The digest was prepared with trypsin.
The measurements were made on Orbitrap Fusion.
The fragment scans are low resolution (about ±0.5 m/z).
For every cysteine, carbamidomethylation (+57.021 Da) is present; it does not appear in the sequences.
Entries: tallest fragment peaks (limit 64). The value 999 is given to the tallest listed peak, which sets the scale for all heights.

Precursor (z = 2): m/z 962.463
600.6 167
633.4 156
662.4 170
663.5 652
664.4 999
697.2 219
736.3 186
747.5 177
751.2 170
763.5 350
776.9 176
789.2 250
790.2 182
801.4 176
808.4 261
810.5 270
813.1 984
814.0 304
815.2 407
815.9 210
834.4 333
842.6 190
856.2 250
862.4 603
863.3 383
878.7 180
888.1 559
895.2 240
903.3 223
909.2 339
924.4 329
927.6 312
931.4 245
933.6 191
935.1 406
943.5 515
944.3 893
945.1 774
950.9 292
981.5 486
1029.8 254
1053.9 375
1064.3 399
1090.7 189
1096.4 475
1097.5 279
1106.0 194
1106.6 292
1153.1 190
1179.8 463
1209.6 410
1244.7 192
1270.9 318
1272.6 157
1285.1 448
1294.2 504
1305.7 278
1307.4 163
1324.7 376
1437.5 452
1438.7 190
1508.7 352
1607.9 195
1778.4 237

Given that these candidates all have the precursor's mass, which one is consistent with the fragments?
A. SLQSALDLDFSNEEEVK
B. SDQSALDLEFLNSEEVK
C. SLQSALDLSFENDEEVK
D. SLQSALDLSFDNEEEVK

A
Matched fragment ions of the b and y series: 14 for A, 1 for B, 9 for C and 10 for D.

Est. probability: 0.99
What each peak is: 862.4 (y15++); 943.5 (b9+); 981.5 (y8+); 1096.4 (y9+); 1437.5 (y12+); 1209.6 (y10+); 1324.7 (y11+); 1508.7 (y13+); 834.4 (y7+); 1097.5 (y9+ 13C); 810.5 (b8-H2O+); 1438.7 (y12+ 13C); 1090.7 (b10+); 747.5 (y6+); 633.4 (y5+)